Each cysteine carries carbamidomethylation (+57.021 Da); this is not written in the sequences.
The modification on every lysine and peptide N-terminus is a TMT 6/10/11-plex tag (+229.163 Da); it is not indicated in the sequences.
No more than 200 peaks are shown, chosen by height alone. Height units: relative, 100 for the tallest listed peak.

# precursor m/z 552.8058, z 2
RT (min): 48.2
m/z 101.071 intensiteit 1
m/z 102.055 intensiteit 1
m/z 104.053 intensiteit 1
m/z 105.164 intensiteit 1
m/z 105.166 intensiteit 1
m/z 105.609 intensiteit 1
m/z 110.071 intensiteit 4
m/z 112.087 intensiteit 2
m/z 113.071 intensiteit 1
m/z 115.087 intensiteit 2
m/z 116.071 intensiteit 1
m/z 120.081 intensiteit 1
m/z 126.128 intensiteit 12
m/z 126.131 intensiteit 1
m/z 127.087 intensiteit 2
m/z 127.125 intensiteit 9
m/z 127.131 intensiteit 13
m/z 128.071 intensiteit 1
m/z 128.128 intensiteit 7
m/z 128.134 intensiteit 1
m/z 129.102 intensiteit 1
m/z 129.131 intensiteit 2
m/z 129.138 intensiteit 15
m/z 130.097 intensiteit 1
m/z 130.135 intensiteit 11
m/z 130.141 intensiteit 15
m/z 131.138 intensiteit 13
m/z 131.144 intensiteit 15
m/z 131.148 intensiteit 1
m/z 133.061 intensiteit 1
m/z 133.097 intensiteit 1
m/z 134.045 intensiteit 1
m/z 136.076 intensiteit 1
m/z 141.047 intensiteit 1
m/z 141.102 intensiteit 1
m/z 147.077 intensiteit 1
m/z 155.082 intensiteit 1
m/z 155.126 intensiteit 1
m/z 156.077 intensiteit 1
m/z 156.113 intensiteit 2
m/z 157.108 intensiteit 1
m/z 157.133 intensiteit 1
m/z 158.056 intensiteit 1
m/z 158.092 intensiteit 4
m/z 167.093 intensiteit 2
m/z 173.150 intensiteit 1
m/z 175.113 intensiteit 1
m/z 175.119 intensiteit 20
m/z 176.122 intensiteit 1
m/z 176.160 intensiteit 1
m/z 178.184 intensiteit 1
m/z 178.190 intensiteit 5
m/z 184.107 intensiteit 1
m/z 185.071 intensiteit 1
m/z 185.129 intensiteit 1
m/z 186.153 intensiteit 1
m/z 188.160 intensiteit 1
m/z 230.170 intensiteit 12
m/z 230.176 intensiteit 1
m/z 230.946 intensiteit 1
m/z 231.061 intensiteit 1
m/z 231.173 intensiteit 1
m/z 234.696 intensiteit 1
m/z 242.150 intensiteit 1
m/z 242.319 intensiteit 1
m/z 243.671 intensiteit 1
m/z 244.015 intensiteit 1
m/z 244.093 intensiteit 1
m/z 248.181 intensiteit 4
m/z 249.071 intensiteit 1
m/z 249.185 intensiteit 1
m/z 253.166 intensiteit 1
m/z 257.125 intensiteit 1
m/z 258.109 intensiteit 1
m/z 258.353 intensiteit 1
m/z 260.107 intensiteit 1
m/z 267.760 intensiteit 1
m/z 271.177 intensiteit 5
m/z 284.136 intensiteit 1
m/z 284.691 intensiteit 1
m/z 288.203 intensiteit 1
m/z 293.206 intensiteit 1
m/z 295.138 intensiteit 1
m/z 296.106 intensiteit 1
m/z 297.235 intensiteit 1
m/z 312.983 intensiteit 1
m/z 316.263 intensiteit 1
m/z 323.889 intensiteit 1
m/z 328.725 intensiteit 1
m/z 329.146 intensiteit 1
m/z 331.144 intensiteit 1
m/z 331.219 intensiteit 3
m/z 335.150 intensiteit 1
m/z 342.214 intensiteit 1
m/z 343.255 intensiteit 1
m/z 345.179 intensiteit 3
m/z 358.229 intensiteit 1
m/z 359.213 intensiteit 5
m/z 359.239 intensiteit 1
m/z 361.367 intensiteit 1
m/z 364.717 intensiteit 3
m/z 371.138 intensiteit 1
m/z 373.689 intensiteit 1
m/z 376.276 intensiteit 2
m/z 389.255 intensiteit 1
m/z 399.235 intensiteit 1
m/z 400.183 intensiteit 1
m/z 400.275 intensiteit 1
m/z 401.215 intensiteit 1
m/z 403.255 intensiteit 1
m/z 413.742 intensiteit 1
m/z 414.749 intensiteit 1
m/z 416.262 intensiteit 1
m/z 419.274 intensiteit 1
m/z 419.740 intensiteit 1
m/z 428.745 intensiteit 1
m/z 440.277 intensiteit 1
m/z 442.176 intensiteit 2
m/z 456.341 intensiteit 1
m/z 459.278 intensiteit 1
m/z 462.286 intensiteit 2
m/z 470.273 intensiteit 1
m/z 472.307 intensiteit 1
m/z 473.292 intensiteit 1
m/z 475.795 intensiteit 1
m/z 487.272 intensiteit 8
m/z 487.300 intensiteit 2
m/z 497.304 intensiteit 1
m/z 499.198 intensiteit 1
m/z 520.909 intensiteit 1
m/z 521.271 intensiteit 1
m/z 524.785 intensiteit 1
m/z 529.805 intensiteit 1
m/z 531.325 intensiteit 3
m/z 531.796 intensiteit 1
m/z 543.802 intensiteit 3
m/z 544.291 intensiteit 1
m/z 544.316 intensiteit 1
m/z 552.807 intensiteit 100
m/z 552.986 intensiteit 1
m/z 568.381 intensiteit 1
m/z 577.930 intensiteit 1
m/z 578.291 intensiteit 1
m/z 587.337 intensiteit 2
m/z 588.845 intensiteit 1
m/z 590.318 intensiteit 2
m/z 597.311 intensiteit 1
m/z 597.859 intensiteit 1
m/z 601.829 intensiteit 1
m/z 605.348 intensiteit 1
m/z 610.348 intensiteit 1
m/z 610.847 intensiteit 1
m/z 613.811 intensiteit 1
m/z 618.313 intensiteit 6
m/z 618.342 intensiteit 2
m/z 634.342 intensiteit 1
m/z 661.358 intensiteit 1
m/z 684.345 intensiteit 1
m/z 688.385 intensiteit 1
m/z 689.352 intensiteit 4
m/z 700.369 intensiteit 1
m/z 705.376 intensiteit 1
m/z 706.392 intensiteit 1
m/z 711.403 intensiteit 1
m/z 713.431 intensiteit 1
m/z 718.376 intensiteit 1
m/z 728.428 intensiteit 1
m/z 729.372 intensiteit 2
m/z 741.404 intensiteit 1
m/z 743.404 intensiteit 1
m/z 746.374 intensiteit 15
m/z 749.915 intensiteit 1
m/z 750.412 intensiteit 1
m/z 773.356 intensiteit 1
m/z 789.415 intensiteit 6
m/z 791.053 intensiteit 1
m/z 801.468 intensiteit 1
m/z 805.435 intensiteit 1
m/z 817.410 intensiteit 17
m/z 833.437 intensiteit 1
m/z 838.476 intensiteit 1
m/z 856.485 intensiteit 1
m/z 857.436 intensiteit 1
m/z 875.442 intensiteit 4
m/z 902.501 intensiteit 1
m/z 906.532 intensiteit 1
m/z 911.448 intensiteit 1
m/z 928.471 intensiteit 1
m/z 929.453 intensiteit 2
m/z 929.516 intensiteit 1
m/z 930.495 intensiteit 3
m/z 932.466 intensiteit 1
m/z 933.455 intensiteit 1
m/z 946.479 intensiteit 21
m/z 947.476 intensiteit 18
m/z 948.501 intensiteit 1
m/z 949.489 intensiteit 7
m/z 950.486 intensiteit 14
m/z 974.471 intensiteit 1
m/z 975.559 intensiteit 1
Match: EQMAGALR, probability 99%
Mods: only the fixed ones
Chemical formula: C43[13C]4H82N13[15N]O14S
Mass error: +0.9 ppm
Matched intensity: 66%
Cleavages seen: 7 of 7
Organism: Homo sapiens
Order not shown by the fragments: none
Fragment annotation: [(175.119, "y1"), (288.203, "y2"), (359.239, "y3"), (416.262, "y4"), (487.300, "y5"), (618.342, "y6"), (359.213, "b1"), (487.272, "b2"), (618.313, "b3"), (689.352, "b4"), (746.374, "b5"), (817.410, "b6"), (930.495, "b7"), (157.108, "y1-H2O"), (158.092, "y1-NH3"), (271.177, "y2-NH3"), (342.214, "y3-NH3"), (399.235, "y4-NH3"), (470.273, "y5-NH3"), (729.372, "y7-NH3"), (331.219, "a1"), (459.278, "a2"), (590.318, "a3"), (661.358, "a4"), (718.376, "a5"), (789.415, "a6"), (902.501, "a7"), (543.802, "precursor-H2O++"), (544.291, "precursor-NH3++"), (552.807, "precursor++"), (157.133, "internal AL-CO"), (185.129, "internal AL"), (242.150, "internal GAL"), (260.107, "internal QM"), (331.144, "internal QMA"), (101.071, "immonium Q"), (102.055, "immonium E"), (104.053, "immonium M"), (112.087, "immonium R-NH3"), (230.170, "whole tag"), (126.128, "tag reporter"), (126.131, "tag reporter"), (127.125, "tag reporter"), (127.131, "tag reporter"), (128.128, "tag reporter"), (128.134, "tag reporter"), (129.131, "tag reporter"), (129.138, "tag reporter"), (130.135, "tag reporter"), (130.141, "tag reporter"), (131.138, "tag reporter"), (131.144, "tag reporter"), (131.148, "tag reporter"), (176.122, "y1 isotope")]

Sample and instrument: Sample: Homo sapiens. Micro-dissected arteriolar rings lysed in urea/thiourea/CHAPS buffer, FASP tryptic digestion, TMT 10-plex labelling, pooled, high-pH reverse-phase offline fractionation, low-pH nano-LC-MS/MS with data-dependent top-15 HCD on Orbitrap. Peptides were generated by digestion with trypsin. Note that the data were acquired on Q Exactive with HCD fragmentation.